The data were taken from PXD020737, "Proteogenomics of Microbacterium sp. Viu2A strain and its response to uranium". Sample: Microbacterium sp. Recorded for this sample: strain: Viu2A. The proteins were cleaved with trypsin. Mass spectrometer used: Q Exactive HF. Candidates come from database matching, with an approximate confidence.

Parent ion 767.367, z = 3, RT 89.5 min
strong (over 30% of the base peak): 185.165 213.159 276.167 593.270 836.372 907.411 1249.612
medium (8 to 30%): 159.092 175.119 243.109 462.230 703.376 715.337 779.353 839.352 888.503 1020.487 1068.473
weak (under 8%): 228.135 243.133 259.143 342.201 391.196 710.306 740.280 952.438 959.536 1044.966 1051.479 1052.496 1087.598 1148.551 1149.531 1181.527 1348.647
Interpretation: VLESEQEHVTQLAGWMADTR, almost certain, 99%
Modifications: none | Matched intensity: 82% | Bond coverage: 14 of 19 | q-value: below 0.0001 | Protein: Glutamine--fructose-6-phosphate transaminase (Isomerizing) (glmS, A0ACD4B807) | Position in protein: 449-468 | Order not fixed by the main ion series: V1-L2, S4-H8
Identified fragments:
ion	m/z
y1	175.12
y2	276.17
y3	391.20
y4	462.23
y5	593.27
y6	779.35
y7	836.37
y8	907.41
y9	1020.49
y10	1148.55
y11	1249.61
y12	1348.65
b2	213.16
b3	342.20
b8	952.44
y2-17	259.14
a2	185.17
internal-LE	243.13
imm W	159.09